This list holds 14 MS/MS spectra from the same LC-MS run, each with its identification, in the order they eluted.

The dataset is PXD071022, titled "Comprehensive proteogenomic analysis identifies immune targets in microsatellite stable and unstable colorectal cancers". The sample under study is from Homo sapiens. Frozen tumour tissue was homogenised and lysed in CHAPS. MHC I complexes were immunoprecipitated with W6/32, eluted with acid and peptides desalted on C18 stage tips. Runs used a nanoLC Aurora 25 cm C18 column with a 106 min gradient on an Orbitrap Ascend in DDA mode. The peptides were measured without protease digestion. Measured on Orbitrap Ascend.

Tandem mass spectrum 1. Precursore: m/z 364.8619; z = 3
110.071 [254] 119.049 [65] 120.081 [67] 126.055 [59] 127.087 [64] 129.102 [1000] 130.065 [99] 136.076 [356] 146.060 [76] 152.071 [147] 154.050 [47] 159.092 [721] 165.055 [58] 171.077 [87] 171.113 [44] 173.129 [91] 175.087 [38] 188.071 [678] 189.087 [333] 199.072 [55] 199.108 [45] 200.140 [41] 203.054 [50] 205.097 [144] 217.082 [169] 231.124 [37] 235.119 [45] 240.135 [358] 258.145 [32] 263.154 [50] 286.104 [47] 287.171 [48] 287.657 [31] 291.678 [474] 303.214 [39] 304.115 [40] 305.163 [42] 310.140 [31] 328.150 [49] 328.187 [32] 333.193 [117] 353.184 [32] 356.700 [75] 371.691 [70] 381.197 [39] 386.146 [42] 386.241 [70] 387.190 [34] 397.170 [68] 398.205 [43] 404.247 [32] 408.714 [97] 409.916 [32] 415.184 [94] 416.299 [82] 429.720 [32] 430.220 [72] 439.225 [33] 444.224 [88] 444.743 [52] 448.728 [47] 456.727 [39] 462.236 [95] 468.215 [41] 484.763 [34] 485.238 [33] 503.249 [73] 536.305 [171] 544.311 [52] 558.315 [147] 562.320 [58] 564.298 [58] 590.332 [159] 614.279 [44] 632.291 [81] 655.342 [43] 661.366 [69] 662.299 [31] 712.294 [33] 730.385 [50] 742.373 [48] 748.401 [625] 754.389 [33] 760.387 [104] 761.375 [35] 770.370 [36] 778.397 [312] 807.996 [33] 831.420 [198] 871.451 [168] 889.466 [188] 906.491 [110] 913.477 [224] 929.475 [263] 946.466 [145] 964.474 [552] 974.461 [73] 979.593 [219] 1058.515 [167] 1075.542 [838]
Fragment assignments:
* 205.097 = y1 +W
* 333.193 = y2 +K
* 462.236 = y3 +E
* 590.332 = y4 +K
* 661.366 = y5 +A
* 748.401 = y6 +S
* 439.225 = y7++ +E
* 964.474 = y8 +S
* 503.249 = b5
* 760.387 = b7 +KE
* 444.743 = b8++ +K
* 444.224 = y3-H2O
* 730.385 = y6-H2O
* 430.220 = y7-H2O++
* 946.466 = y8-H2O
* 199.108 = b2-NH3
* 328.150 = b3-NH3
* 415.184 = b4-NH3
* 485.238 = b5-H2O
* 742.373 = b7-H2O
* 371.691 = b7-H2O++
* 871.451 = b8-NH3
* 286.104 = int. SES-H2O
* 287.171 = int. SAK
* 304.115 = int. SES
* 386.241 = int. KEK
* 159.092 = imm W
Ranking:
1. KSESAKEKW | 99%

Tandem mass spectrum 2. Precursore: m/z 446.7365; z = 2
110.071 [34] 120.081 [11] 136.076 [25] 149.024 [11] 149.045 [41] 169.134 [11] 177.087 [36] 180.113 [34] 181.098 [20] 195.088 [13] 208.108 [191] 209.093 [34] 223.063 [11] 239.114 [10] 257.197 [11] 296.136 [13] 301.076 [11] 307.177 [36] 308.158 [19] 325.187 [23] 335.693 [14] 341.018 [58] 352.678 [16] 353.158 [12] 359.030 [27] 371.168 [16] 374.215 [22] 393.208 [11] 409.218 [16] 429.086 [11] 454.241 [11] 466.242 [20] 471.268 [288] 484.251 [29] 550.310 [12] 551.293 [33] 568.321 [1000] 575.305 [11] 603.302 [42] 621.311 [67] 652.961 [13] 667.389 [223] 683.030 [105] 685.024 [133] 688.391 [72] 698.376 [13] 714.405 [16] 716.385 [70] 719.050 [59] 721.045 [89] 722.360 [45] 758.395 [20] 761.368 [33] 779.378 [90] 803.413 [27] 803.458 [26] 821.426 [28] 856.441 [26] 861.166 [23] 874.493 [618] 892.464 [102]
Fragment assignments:
* 177.087 = y2 +SA
* 371.168 = y4 +GH
* 484.251 = y5 +L
* 621.311 = y6 +H
* 722.360 = y7 +T
* 779.378 = y8 +G
* 409.218 = b4
* 716.385 = b7 +LGH
* 803.413 = b8 +S
* 296.136 = y3-H2O
* 353.158 = y4-H2O
* 466.242 = y5-H2O
* 603.302 = y6-H2O
* 352.678 = y7-H2O++
* 761.368 = y8-H2O
* 698.376 = b7-H2O
* 393.208 = b8-H2O++
* 688.391 = a7
* 892.464 = p
* 110.071 = imm H
Ranking:
1. LGTHLGHSA | 90%
Probable co-eluting peptide: QPVPPGRAA (2+, m/z 446.75): b3 325.187, y4 374.215, y5 471.268, y6 568.321, y7 667.389, b8 803.458

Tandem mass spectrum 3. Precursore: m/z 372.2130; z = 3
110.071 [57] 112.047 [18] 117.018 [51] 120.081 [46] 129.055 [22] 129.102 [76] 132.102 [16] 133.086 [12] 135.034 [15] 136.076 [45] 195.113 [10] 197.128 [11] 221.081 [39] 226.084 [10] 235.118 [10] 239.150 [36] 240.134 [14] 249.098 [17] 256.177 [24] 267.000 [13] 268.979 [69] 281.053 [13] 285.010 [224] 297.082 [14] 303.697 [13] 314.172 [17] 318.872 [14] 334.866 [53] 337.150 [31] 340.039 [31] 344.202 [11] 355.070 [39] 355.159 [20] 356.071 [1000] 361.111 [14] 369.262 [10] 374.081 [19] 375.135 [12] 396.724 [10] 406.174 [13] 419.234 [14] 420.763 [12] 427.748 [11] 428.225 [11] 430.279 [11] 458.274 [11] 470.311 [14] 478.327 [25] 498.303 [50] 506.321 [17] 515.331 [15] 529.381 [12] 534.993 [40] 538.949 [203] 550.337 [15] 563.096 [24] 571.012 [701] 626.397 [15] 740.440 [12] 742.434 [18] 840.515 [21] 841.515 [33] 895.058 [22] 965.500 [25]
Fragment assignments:
* 132.102 = y1 +L
* 256.177 = b2 +VR
* 369.262 = b3 +I
* 498.303 = b4 +E
* 626.397 = b5 +K
* 740.440 = b6 +N
* 427.748 = b7++ +N
* 239.150 = b2-NH3
* 120.081 = b2-NH3++
* 419.234 = b7-NH3++
* 470.311 = a4
Ranking:
1. VRIEKNNEL | 90%

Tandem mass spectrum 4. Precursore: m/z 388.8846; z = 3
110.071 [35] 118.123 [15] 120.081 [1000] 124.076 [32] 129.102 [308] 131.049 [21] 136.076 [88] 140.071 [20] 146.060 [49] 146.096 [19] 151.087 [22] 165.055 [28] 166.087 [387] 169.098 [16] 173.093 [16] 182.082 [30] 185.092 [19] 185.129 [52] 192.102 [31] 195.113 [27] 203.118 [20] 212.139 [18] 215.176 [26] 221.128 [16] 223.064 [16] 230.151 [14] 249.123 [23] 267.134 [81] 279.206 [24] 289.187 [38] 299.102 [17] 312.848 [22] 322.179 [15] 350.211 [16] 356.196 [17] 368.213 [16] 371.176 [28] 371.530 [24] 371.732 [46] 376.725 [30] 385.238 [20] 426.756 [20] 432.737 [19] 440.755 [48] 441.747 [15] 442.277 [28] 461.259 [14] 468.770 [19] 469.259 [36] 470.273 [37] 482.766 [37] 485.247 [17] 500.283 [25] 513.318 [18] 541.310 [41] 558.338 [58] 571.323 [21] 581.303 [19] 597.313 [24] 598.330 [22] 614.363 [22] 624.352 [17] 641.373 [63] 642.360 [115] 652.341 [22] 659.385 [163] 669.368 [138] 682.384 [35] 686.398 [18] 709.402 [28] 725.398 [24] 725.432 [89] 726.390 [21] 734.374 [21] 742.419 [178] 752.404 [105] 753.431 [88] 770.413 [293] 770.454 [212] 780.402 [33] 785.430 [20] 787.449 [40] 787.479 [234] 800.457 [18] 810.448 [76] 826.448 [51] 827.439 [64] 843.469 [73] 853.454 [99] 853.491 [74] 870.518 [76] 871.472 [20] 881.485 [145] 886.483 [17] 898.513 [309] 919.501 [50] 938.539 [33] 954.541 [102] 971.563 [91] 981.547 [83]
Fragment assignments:
* 166.087 = y1 +F
* 267.134 = y2 +T
* 432.737 = y7++
* 230.151 = b2 +KT
* 350.211 = b6++
* 770.454 = b7 +A
* 898.513 = b8 +Q
* 500.283 = b9++ +T
* 249.123 = y2-H2O
* 212.139 = b2-H2O
* 682.384 = b6-NH3
* 753.431 = b7-NH3
* 376.725 = b7-H2O++
* 881.485 = b8-NH3
* 440.755 = b8-H2O++
* 981.547 = b9-H2O
* 870.518 = a8
* 442.277 = int. TAIR
* 470.273 = int. AIRE
* 485.247 = int. REAQ
* 120.081 = imm F
Ranking:
1. KTAIREAQTF | 99%

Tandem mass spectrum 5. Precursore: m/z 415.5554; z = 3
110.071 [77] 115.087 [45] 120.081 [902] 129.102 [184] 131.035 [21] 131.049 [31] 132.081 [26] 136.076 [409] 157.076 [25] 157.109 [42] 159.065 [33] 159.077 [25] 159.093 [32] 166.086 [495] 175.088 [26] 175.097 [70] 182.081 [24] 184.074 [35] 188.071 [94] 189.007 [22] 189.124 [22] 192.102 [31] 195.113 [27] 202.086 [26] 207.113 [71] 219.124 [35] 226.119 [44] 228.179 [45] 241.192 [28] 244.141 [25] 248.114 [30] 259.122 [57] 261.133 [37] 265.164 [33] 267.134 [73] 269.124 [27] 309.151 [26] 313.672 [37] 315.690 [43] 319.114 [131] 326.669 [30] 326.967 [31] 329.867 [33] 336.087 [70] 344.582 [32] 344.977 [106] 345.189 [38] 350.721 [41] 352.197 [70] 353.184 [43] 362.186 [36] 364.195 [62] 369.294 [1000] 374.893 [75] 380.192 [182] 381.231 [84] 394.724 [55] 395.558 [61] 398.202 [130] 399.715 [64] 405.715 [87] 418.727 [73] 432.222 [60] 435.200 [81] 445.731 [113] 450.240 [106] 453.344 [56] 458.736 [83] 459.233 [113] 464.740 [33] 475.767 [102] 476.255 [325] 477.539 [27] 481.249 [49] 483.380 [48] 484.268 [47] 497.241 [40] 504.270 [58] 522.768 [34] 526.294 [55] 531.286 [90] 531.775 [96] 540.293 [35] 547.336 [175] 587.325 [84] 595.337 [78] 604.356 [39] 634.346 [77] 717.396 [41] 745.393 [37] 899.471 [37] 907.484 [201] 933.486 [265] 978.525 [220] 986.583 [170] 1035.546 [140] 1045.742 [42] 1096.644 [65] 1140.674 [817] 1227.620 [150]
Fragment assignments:
* 166.086 = y1 +F
* 267.134 = y2 +T
* 244.141 = b2 +RS
* 326.669 = b5++ +RDH
* 362.186 = b6++ +A
* 418.727 = b7++ +I
* 907.484 = b8 +A
* 978.525 = b9 +A
* 540.293 = b10++ +T
* 353.184 = b6-H2O++
* 445.731 = b8-NH3++
* 481.249 = b9-NH3++
* 531.286 = b10-H2O++
* 531.775 = b10-NH3++
* 110.071 = imm H
* 120.081 = imm F
Ranking:
1. RSRDHAIAATF | 99%

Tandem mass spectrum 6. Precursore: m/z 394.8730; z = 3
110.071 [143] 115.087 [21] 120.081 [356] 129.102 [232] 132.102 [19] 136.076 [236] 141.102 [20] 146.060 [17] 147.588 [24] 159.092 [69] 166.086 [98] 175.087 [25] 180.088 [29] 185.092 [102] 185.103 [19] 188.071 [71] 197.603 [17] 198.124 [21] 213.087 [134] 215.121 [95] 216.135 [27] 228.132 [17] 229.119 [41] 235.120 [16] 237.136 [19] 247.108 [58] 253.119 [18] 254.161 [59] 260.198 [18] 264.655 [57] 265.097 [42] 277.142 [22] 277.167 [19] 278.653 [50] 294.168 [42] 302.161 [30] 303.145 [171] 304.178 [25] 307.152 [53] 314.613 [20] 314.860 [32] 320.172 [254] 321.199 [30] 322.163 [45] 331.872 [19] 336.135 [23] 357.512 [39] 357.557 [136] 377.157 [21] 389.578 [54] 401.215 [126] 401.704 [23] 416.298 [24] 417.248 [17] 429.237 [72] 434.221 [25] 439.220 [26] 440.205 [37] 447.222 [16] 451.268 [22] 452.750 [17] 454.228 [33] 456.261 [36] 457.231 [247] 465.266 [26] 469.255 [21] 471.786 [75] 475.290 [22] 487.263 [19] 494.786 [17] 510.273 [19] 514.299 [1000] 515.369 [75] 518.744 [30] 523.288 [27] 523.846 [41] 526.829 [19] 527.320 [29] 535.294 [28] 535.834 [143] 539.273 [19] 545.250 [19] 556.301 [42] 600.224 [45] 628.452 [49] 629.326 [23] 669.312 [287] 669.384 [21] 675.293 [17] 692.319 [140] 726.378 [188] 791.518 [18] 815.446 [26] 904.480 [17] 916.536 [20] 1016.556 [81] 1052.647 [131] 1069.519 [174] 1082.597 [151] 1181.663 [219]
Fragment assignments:
* 132.102 = y1 +L
* 417.248 = y3 +RE
* 514.299 = y4 +P
* 629.326 = y5 +D
* 726.378 = y6 +P
* 510.273 = y8++ +RH
* 320.172 = b2 +YR
* 457.231 = b3 +H
* 229.119 = b3++
* 669.312 = b5 +PD
* 302.161 = b2-H2O
* 303.145 = b2-NH3
* 439.220 = b3-H2O
* 440.205 = b3-NH3
* 429.237 = a3
* 110.071 = imm H
* 136.076 = imm Y
Ranking:
1. YRHPDPREL | 99%
Probable co-eluting peptide: HRVYLVRKL (3+, m/z 395.25): y2 260.198, b2 294.168, y3 416.298, y4 515.369, b4 556.301, y5 628.452, b5 669.384, y6 791.518, b8 1052.647

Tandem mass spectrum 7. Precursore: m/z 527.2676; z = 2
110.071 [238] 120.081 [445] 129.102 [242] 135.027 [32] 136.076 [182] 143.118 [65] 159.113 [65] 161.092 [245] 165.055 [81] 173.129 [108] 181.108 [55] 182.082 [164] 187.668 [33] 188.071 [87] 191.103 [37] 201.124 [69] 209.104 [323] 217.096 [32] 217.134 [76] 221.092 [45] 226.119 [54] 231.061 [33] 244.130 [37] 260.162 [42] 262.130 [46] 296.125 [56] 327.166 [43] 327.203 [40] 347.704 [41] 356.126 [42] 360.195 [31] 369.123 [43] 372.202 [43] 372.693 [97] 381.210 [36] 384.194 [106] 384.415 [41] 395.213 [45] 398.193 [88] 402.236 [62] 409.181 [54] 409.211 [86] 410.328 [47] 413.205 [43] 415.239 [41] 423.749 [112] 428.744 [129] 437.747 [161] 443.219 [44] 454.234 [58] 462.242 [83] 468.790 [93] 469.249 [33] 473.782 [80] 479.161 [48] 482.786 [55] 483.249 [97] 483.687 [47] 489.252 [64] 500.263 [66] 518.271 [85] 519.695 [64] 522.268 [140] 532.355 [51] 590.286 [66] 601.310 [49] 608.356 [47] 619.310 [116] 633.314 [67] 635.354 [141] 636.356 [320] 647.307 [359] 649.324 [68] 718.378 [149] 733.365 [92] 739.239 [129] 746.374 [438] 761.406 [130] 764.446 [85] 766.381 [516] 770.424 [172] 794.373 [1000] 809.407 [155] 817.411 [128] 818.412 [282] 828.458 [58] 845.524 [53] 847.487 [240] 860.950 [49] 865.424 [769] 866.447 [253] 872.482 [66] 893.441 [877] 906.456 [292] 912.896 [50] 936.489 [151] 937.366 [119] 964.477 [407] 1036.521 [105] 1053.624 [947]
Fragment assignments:
* 161.092 = y2 +AA
* 260.162 = y3 +V
* 601.310 = y6 +HGF
* 809.407 = y8 +AH
* 906.456 = y9 +P
* 590.286 = b5
* 647.307 = b6 +G
* 794.373 = b7 +F
* 893.441 = b8 +V
* 964.477 = b9 +A
* 217.134 = a2
* 619.310 = a6
* 766.381 = a7
* 936.489 = a9
* 110.071 = imm H
* 120.081 = imm F
Ranking:
1. FPAHHGFVAA | 99%

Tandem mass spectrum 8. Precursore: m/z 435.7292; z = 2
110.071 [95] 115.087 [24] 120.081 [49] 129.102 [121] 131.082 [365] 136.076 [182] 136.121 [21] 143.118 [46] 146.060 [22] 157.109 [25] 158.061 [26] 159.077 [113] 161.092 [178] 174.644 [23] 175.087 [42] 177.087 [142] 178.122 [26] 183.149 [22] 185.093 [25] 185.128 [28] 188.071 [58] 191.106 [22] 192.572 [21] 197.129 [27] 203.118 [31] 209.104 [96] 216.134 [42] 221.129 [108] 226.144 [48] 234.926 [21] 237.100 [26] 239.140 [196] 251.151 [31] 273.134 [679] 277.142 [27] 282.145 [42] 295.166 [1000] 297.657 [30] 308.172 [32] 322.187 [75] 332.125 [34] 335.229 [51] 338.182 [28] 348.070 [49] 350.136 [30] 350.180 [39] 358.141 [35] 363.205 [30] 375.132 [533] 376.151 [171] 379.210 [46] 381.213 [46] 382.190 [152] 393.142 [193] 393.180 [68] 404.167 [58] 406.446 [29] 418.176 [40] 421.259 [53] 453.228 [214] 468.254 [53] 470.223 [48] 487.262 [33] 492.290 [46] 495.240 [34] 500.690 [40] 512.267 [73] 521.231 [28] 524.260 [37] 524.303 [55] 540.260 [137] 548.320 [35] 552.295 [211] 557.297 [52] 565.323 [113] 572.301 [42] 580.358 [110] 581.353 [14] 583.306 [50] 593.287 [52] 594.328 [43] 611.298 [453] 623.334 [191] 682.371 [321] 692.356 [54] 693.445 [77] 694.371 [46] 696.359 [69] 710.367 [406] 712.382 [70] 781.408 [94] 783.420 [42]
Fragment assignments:
* 161.092 = y2 +AA
* 468.254 = y5 +HAV
* 712.382 = y7 +ML
* 783.420 = y8 +A
* 159.077 = b2 +SA
* 540.260 = b5 +MLH
* 611.298 = b6 +A
* 710.367 = b7 +V
* 781.408 = b8 +A
* 593.287 = b6-H2O
* 692.356 = b7-H2O
* 131.082 = a2
* 512.267 = a5
* 583.306 = a6
* 682.371 = a7
* 308.172 = int. HAV
* 322.187 = int. LHA
* 379.210 = int. HAVA
* 382.190 = int. MLH
* 421.259 = int. LHAV
* 453.228 = int. AMLH
* 110.071 = imm H
Ranking:
1. SAMLHAVAA | 99%

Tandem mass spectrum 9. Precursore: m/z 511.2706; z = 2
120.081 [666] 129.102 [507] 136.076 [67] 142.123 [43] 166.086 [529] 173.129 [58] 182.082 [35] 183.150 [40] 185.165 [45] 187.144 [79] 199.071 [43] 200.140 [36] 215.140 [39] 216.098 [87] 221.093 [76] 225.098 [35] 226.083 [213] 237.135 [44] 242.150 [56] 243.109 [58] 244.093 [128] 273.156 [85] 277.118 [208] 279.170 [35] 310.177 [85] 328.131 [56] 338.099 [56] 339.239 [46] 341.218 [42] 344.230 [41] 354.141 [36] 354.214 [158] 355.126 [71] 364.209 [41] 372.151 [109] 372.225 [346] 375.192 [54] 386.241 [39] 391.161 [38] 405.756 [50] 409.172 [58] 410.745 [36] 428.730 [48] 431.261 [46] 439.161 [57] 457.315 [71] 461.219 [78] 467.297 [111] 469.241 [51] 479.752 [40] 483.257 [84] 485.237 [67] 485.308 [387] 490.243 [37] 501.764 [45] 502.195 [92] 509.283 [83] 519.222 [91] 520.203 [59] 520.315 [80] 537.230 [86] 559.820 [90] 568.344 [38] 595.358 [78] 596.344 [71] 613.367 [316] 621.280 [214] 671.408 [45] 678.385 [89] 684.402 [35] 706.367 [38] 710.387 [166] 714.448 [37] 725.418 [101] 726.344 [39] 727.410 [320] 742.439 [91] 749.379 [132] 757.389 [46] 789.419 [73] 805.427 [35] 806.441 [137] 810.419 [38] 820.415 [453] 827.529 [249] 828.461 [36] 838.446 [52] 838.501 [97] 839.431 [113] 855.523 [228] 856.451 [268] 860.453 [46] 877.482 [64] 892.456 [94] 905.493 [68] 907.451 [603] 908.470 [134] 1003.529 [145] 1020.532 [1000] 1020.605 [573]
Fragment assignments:
* 166.086 = y1 +F
* 409.172 = y3 +NE
* 537.230 = y4 +Q
* 749.379 = y6 +VI
* 877.482 = y7 +K
* 273.156 = b3 +GSK
* 372.225 = b4 +V
* 485.308 = b5 +I
* 613.367 = b6 +Q
* 727.410 = b7 +N
* 364.209 = b7++
* 856.451 = b8 +E
* 428.730 = b8++
* 277.118 = y2-H2O
* 391.161 = y3-H2O
* 519.222 = y4-H2O
* 520.203 = y4-NH3
* 860.453 = y7-NH3
* 354.214 = b4-H2O
* 467.297 = b5-H2O
* 595.358 = b6-H2O
* 596.344 = b6-NH3
* 710.387 = b7-NH3
* 838.446 = b8-H2O
* 839.431 = b8-NH3
* 344.230 = a4
* 457.315 = a5
* 828.461 = a8
* 341.218 = int. VIQ
* 354.141 = int. QNE-H2O
* 372.151 = int. QNE
* 485.237 = int. IQNE
* 120.081 = imm F
Ranking:
1. GSKVIQNEF | 99%

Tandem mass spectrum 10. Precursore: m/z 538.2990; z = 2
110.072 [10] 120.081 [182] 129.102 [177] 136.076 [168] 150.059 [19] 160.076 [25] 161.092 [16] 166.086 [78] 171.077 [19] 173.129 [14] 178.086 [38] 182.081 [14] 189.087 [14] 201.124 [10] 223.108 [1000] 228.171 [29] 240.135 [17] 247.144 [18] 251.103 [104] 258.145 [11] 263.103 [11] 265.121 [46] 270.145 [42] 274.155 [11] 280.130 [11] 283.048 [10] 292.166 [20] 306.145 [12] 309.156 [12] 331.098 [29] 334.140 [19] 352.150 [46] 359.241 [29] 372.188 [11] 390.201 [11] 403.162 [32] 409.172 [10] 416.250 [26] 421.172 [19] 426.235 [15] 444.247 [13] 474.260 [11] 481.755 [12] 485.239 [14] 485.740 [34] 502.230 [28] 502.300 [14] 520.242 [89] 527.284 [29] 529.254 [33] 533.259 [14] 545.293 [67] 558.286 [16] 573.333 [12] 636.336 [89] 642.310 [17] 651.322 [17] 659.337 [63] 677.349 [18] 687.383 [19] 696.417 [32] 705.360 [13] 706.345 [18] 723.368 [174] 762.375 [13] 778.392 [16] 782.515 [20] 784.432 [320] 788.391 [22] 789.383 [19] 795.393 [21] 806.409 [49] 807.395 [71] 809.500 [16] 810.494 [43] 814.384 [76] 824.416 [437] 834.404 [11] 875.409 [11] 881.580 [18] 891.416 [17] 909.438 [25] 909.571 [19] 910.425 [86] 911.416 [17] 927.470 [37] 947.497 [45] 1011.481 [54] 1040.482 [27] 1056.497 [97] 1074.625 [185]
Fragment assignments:
* 359.241 = y3 +ARL
* 474.260 = y4 +D
* 573.333 = y5 +V
* 687.383 = y6 +N
* 784.432 = y7 +P
* 947.497 = y8 +Y
* 292.166 = b2 +KY
* 788.391 = b7
* 274.155 = b2-H2O
* 372.188 = b3-NH3
* 927.470 = b8-NH3
* 136.076 = imm Y
Ranking:
1. KYPNVDARL | 90%
Probable co-eluting peptide: SYTSVKENF (2+, m/z 537.76): y1 166.086, b2 251.103, y2 280.130, b3 352.150, y3 409.172, y5 636.336, y6 723.368, b7 795.393, y7 824.416, b8 909.438

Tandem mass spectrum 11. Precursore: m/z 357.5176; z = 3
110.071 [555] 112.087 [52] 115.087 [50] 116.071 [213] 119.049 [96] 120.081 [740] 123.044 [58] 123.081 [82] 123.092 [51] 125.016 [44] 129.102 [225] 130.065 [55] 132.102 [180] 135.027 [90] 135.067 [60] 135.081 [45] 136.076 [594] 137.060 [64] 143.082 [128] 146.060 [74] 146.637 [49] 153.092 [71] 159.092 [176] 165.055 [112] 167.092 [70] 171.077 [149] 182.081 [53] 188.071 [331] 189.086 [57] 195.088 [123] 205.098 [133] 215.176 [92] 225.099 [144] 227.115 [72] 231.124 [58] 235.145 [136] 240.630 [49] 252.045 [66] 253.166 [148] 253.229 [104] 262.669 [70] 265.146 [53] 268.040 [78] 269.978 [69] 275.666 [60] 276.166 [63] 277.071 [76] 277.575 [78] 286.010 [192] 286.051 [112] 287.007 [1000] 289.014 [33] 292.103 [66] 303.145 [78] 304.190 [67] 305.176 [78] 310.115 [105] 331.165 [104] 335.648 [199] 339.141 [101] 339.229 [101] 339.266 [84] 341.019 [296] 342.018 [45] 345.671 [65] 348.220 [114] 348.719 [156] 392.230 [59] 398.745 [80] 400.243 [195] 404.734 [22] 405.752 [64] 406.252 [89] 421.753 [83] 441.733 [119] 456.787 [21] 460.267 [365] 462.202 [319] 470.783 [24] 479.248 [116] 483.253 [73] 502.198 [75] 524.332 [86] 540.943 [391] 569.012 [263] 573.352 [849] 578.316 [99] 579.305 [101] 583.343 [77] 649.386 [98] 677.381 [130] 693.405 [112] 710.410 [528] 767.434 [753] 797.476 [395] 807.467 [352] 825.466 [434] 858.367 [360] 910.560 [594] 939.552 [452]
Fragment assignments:
* 205.098 = y1 +W
* 460.267 = y3 +RV
* 573.352 = y4 +L
* 710.410 = y5 +H
* 767.434 = y6 +G
* 441.733 = y7++ +D
* 189.086 = b2 +ST
* 483.253 = y8-H2O++
* 171.077 = b2-H2O
* 310.115 = int. DGH
* 110.071 = imm H
* 112.087 = imm R-NH3
* 159.092 = imm W
Ranking:
1. STDGHLRVW | 99%

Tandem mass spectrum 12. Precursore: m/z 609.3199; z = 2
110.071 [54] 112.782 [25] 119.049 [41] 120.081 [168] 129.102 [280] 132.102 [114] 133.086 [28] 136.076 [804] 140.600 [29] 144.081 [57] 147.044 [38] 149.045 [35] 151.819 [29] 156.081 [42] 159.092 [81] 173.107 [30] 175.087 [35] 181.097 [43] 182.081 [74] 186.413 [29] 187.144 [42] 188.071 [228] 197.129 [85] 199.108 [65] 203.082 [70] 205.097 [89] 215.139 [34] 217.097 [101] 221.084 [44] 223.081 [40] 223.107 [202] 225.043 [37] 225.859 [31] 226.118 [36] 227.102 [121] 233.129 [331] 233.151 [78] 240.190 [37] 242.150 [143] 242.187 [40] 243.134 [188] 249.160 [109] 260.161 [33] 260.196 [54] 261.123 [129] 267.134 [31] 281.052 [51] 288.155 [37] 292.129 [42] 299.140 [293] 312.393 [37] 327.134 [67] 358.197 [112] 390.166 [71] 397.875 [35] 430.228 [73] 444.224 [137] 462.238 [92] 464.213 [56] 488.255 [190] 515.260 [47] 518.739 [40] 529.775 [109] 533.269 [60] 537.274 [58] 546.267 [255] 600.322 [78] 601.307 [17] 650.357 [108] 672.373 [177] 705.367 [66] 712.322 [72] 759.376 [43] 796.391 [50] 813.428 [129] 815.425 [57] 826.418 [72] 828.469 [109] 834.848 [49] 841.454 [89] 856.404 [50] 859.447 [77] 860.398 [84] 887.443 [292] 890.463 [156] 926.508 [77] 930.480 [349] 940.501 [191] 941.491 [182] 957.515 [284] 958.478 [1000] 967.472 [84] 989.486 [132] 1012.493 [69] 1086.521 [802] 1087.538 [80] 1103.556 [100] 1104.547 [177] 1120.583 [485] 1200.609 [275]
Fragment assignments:
* 132.102 = y1 +I
* 260.161 = y2 +Q
* 672.373 = y6
* 828.469 = y7 +R
* 957.515 = y8 +E
* 1120.583 = y9 +Y
* 261.123 = b2 +PY
* 390.166 = b3 +E
* 546.267 = b4 +R
* 887.443 = b7 +PPF
* 444.224 = b7++
* 958.478 = b8 +A
* 242.150 = y2-H2O
* 243.134 = y2-NH3
* 1103.556 = y9-NH3
* 233.129 = a2
* 859.447 = a7
* 930.480 = a8
* 120.081 = imm F
* 136.076 = imm Y
Ranking:
1. PYERPPFAQI | 99%

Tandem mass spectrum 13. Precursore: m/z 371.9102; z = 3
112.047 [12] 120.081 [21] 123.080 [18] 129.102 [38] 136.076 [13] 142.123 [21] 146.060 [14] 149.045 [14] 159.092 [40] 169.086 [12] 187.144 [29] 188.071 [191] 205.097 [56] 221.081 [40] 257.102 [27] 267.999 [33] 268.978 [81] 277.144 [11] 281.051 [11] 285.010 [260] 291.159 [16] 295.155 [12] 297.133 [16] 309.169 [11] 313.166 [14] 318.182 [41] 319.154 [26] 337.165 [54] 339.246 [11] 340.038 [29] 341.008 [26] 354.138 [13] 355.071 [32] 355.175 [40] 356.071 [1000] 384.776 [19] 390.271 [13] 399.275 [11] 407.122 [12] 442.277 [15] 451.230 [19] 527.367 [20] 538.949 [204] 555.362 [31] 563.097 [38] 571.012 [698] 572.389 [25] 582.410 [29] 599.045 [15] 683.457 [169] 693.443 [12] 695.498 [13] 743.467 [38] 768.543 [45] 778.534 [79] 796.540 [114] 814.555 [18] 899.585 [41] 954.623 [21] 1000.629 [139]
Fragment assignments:
* 205.097 = y1 +W
* 318.182 = y2 +L
* 899.585 = y7
* 1000.629 = y8 +T
* 555.362 = b5
* 796.540 = b7 +IK
* 778.534 = b7-H2O
* 187.144 = a2
* 527.367 = a5
* 768.543 = a7
* 159.092 = imm W
Ranking:
1. LTLRAIKLW | 90%

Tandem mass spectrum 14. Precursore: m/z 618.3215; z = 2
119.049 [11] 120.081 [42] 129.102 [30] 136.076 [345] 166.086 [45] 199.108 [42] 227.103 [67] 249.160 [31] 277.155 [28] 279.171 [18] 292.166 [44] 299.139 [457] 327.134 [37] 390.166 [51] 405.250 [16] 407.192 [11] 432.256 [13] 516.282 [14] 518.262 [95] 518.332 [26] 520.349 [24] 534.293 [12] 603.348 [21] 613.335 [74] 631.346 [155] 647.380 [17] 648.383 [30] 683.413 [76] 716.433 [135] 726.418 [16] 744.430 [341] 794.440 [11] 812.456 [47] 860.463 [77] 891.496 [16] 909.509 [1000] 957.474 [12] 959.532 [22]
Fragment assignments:
* 166.086 = y1 +F
* 279.171 = y2 +L
* 520.349 = y4 +KL
* 683.413 = y5 +Y
* 812.456 = y6 +E
* 909.509 = y7 +P
* 327.134 = b2 +YY
* 957.474 = b7
* 794.440 = y6-H2O
* 891.496 = y7-H2O
* 299.139 = a2
* 199.108 = int. PE-CO
* 227.103 = int. PE
* 292.166 = int. YK
* 390.166 = int. YPE
* 405.250 = int. YKL
* 518.262 = int. PEYK
* 518.332 = int. YKLL
* 534.293 = int. EYKL
* 631.346 = int. PEYKL
* 744.430 = int. PEYKLL
* 120.081 = imm F
* 136.076 = imm Y
Ranking:
1. YYPEYKLLF | 99%